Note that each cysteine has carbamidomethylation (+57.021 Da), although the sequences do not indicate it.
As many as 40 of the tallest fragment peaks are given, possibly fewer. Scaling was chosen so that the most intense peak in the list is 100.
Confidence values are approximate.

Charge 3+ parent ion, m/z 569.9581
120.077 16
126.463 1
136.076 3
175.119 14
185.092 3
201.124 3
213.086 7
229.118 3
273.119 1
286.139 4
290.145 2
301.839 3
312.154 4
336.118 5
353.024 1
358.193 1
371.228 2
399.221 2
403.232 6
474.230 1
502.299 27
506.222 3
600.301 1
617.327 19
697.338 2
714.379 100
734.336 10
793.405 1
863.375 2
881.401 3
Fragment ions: 136.076 immonium Y, 175.119 y1, 185.092 int(PD-CO), 201.124 a2, 213.086 int(PD), 229.118 b2, 273.119 y2-NH3, 286.139 b3, 290.145 y2, 312.154 int(PDV), 336.118 int(GYD), 371.228 a4, 399.221 b4, 403.232 y3, 502.299 y4, 600.301 y5-NH3, 617.327 y5, 714.379 y6, 734.336 b7, 881.401 b8
Likeliest peptide: VEGIGYDFIPDVLDR (0.99)
PTMs: none
Chemical formula: C78H118N18O25
Monoisotopic mass: 1706.8516 Da
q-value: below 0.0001
Neutral mass: 1706.852 Da

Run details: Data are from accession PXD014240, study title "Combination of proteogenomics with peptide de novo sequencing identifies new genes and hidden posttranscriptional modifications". Organism(s): Sordaria macrospora. Sample conditions: strain: R19027 (wild type); genotype: wild type; genome: PRJNA391581; material: mycelium; time: 7 days; medium: BMM liquid medium; method: trypsin digestion, pH 8. Proteins were cut into peptides with trypsin.